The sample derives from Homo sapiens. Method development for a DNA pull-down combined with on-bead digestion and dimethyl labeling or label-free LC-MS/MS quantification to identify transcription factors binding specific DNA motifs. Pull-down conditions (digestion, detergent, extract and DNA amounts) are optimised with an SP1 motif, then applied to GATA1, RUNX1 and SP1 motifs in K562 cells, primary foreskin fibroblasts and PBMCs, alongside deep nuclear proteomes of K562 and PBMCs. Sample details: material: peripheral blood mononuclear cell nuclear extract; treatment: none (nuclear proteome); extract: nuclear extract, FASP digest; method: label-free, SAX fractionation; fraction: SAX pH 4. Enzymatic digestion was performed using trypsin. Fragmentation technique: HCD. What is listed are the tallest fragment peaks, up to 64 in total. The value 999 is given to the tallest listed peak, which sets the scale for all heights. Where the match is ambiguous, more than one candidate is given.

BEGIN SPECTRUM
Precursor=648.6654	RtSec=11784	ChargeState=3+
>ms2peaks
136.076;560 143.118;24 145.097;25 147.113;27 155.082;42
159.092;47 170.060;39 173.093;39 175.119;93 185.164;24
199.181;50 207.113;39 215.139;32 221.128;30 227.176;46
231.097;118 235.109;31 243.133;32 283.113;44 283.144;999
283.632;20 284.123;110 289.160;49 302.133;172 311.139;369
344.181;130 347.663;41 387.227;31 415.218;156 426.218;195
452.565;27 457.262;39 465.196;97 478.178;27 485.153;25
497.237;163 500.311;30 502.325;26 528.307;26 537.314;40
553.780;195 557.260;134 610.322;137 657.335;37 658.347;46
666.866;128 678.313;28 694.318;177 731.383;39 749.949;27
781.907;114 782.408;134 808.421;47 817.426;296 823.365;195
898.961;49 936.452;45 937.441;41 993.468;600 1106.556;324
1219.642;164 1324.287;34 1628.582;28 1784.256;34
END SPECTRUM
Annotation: 136.076: immonium Y; 145.097: AT-CO internal; 155.082: AT-H2O internal; 173.093: AT internal; 175.119: y1; 199.181: II-CO internal; 207.113: YA-CO internal; 215.139: EI-CO internal; 227.176: II internal; 231.097: TE internal; 235.109: YA internal; 243.133: EI internal; 283.144: a2; 284.123: ATE-H2O internal; 289.160: y2; 302.133: ATE internal; 311.139: b2; 344.181: TEI internal; 347.663: y5^2; 415.218: ATEI internal; 426.218: y3; 457.262: TEII internal; 465.196: YATE internal; 497.237: y8^2; 553.780: y9^2; 557.260: y4; 610.322: y10^2; 658.347: y11-NH3^2; 666.866: y11^2; 694.318: y5; 731.383: y12^2; 781.907: y13^2; 782.408: y13^2 13C; 808.421: y14-H2O^2; 817.426: y14^2; 823.365: y6; 898.961: y15^2; 936.452: y7; 993.468: y8; 1106.556: y9; 1219.642: y10
Suggested sequence: FYATEIILGLEHMHNR
Confidence in the match: 99%
Modified residues: none
Chemical formula: C88H134N24O24S
Calculated monoisotopic mass: 1942.9724 Da
Matched intensity: 90%
Species: Homo sapiens